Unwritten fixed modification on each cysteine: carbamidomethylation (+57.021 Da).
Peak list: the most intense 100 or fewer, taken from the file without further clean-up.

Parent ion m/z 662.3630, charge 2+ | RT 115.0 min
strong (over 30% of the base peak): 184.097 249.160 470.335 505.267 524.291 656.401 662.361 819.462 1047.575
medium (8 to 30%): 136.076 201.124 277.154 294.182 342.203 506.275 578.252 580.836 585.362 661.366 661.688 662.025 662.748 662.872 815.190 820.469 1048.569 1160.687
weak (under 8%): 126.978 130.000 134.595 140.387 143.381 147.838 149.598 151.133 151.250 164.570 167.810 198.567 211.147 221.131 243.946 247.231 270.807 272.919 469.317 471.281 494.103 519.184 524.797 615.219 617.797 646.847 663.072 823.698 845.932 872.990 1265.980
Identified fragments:
470.335: y4
585.362: y5 +D
656.401: y6 +A
819.462: y7 +Y
1047.575: y8 +K[+100.0160]
524.291: y8^2
580.836: y9^2 +L
277.154: b2 +YL
505.267: b3 +K[+100.0160]
249.160: a2
662.361: precursor^2
342.203: int. LK[+100.0160]
136.076: immonium Y
506.275: b3+i
524.797: y8^2+i
820.469: y7+i
Likeliest peptide: YLK[+100.0160]YADPLLK (90%)
Mods: succinylation on K3; Error: -0.6 ppm; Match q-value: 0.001; From protein: Mitochondrial inner membrane m-AAA protease component YTA12 (YTA12, P40341); Residues: 623-632

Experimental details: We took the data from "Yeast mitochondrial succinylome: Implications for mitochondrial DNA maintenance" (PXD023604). The sample was sourced from Saccharomyces cerevisiae. Mitoplast proteins acetone-precipitated, reduced, alkylated, trypsin-digested, oxidised with H2O2, C18 SPE; 5% kept for protein background, 95% enriched with anti-succinyllysine antibody resin; LC-MS/MS on LTQ Orbitrap Elite. The sample: material: mitochondria (mitoplasts); genotype: wild type; extract: anti-succinyllysine enrichment. Proteins were digested with trypsin. Fragmentation by HCD; spectra measured on LTQ Orbitrap Elite.